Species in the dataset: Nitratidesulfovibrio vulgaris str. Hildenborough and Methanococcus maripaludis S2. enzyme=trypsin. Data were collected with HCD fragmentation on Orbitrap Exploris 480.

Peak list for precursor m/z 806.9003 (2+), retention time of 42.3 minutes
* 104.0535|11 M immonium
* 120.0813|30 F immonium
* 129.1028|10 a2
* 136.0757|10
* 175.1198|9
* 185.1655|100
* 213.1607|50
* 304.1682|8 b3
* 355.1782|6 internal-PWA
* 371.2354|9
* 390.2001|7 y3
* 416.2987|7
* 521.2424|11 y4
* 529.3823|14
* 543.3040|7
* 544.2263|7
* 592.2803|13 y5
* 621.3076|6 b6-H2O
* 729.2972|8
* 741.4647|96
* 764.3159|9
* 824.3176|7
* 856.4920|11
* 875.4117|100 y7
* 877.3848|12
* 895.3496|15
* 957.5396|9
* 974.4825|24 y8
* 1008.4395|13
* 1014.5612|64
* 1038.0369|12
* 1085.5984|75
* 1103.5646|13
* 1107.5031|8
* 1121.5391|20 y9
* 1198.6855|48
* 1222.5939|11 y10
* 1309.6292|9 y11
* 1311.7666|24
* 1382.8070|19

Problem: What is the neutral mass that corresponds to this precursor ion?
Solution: 1611.786 Da; that is (m/z − 1.00728) times 2.

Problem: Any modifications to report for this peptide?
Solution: No modification to report.

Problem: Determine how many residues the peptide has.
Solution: Residues: 14.

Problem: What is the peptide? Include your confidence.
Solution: VGFSTFVPWAMQDK, probability 0.99
Looks chimeric with: VIMGYDDELALLAGTDPDILKR [z=3] - y1 175.12, b2 213.16, y3 416.30, y4 529.38, y6 741.46, y7 856.49, y8 957.54, y9 1014.56, y10 1085.60, b10 1107.50, y11 1198.69, y12 1311.77, y13 1382.81